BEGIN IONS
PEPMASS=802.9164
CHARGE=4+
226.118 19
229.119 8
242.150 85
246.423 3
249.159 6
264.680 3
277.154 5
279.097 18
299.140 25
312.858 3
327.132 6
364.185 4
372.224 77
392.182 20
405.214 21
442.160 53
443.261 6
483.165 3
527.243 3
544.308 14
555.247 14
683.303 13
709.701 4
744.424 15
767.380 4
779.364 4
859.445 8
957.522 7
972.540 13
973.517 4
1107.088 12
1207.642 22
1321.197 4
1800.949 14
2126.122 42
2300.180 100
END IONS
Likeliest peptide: (cam)-ALYYDLISSPDIHGTYKELLDTVTAPQK, probability 0.65
Fragment matches: 226.118 [int PQ], 229.119 [int DL], 242.150 [b2], 249.159 [int LY-CO], 277.154 [int LY], 279.097 [int YD], 299.140 [int YY-CO], 327.132 [int YY], 372.224 [y3], 392.182 [int YDL], 405.214 [b3], 442.160 [int YYD], 443.261 [y4], 544.308 [y5], 555.247 [int LYYD], 683.303 [b5], 744.424 [y7], 859.445 [y8], 957.522 [y17^2], 972.540 [y9], 1107.088 [y20^2], 1321.197 [y24^2], 1800.949 [y16], 2126.122 [y19], 2300.180 [y21]

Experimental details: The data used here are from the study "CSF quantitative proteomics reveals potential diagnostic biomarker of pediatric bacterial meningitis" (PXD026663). The sample was sourced from Homo sapiens. Recorded for this sample: material: cerebrospinal fluid. Protease used: trypsin. The peptides were measured on Q Exactive. These are deconvoluted peaks, so an ion of higher charge, the precursor included, can appear at its 1+ m/z.